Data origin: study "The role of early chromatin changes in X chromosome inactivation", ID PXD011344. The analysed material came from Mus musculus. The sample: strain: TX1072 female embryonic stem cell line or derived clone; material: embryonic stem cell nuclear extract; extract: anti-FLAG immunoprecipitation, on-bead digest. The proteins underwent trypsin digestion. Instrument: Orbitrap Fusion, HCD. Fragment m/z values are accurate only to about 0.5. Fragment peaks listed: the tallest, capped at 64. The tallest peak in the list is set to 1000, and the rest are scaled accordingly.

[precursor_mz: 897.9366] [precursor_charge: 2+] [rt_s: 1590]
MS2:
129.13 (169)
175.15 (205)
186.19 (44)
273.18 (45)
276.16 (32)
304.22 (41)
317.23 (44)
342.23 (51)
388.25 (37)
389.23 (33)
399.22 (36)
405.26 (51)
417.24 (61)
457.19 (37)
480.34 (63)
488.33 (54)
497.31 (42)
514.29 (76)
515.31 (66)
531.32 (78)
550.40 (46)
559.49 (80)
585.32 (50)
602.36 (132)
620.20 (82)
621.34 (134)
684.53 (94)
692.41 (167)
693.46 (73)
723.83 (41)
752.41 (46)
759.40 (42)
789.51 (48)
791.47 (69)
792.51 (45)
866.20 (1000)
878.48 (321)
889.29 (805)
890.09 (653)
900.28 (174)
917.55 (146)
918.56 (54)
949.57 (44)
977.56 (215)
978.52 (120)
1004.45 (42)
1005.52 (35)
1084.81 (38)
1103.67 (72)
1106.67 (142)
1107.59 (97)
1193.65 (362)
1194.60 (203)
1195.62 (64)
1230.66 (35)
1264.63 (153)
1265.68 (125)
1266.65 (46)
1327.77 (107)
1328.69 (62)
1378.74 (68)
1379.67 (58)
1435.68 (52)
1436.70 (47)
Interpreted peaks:
y(1)+	175.15
b(2)+	186.19
b(3)+	273.18
y(2)+	304.22
b(4)-H2O+	342.23
y(3)-NH3+	388.25
b(5)-H2O+	399.22
y(3)+	405.26
b(5)+	417.24
y(9)-H2O++	480.34
b(6)-NH3+	514.29
b(6)+	531.32
b(7)-NH3+	585.32
b(7)+	602.36
y(5)+	621.34
y(6)+	692.41
y(6)+ iso1	693.46
y(7)+	791.47
y(7)+ iso1	792.51
y(8)+	878.48
precursor-H2O++	889.29
b(10)+	917.55
b(10)+ iso1	918.56
y(9)+	977.56
y(9)+ iso1	978.52
b(11)+	1004.45
b(12)+	1103.67
y(10)+	1106.67
y(10)+ iso1	1107.59
y(11)+	1193.65
y(11)+ iso1	1194.60
y(12)+	1264.63
y(12)+ iso1	1265.68
y(13)+	1378.74
y(13)+ iso1	1379.67
y(14)+	1435.68
y(14)+ iso1	1436.70
Peptide matches:
* KGSSGNASEVSVACLTER 99%
Elemental formula: C71H123N23O29S
Theoretical neutral mass: 1793.8578 Da
Intensity explained: 59%
Backbone bonds with an ion: 15 of 17
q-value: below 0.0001
Taxon: Mus musculus
Precursor neutral mass: 1793.859 Da
Order not shown by the fragments: K1-G2, C14-L15